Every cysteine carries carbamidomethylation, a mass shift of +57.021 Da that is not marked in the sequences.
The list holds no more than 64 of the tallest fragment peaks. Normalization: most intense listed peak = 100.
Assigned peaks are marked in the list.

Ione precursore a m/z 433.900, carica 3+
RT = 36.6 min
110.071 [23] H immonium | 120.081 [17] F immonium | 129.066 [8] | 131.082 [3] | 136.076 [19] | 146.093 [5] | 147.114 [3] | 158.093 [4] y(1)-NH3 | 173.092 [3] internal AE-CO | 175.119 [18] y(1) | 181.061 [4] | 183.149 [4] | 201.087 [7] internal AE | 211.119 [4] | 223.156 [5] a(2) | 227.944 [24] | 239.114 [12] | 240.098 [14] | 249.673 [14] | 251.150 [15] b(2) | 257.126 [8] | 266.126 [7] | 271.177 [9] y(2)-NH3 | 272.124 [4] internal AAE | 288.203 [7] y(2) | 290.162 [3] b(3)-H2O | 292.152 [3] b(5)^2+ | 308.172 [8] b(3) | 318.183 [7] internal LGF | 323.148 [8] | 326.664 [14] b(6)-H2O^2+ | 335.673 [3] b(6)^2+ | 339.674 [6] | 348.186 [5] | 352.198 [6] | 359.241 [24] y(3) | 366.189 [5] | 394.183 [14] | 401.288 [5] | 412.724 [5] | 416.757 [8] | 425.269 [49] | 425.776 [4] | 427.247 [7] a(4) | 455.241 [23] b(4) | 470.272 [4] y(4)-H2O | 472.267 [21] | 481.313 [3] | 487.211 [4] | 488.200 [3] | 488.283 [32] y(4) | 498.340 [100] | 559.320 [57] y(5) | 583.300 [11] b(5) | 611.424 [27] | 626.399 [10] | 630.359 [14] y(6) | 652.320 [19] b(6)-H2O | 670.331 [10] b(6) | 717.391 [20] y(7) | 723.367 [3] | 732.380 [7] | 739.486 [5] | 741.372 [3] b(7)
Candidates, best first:
1) HLGFQSAAEALR: high
PTMs: none
Calculated mass: 1298.6731 Da
Cleavages seen: 10 of 11
Source protein: Ketohexokinase isoform X1 (Khk, A0AAX6SLF3)
Organism: Heterocephalus glaber
Neutral mass: 1298.678 Da
Order taken from the database: H1-L2
Apparently also in the isolation window: QQIPILR [z=2] - b(2) 257.13, y(3) 401.29, y(4) 498.34, y(5) 611.42, y(6) 739.49

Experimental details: Species listed for the study: Mus musculus and Heterocephalus glaber. The sample: extract: in-gel tryptic digest. The protein sample was treated with trypsin for digestion. Instrument and fragmentation method: Orbitrap Exploris 480, HCD.